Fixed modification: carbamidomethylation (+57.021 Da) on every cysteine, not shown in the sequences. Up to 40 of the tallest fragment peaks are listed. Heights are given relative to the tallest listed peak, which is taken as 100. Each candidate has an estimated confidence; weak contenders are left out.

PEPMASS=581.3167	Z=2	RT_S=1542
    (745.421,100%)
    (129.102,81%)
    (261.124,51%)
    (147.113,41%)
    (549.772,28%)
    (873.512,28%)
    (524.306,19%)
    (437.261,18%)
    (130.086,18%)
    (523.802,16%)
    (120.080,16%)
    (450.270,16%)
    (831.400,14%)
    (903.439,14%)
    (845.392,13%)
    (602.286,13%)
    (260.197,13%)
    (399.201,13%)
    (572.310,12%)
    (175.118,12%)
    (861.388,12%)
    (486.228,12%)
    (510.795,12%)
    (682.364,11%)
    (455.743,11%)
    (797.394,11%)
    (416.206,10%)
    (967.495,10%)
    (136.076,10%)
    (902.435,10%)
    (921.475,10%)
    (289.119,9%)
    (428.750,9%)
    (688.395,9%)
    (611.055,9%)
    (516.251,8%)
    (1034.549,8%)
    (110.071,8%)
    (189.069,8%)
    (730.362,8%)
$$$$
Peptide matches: {"[+26.0157]-DFKGGTGAAAIK": "medium, 80%", "another sequence or form": "very low, 20%"}
Measured neutral mass: 1160.619 Da
Fragment ions: y1 +K at 147.113 | y2 +I at 260.197 | y8 at 688.395 | y9 +G at 745.421 | y10 +K at 873.512 | y10^2 at 437.261 | y11^2 +F at 510.795 | b2 +[+26.0157]-DF at 289.119 | b9 at 831.400 | b9^2 at 416.206 | b10 +A at 902.435 | y1-H2O at 129.102 | y1-NH3 at 130.086 | y10-NH3^2 at 428.750 | b3-H2O at 399.201 | a2 at 261.124 | precursor-H2O^2 at 572.310 | F immonium at 120.080

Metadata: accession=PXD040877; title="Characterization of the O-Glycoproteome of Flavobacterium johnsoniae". The biological material was derived from Flavobacterium johnsoniae UW101. Experimental condition: strain: UW101; extract: SDS-PAGE gel bands, trypsin digest. The peptides come from proteins digested with trypsin. The mass spectrometer used for acquisition was Orbitrap Fusion Lumos.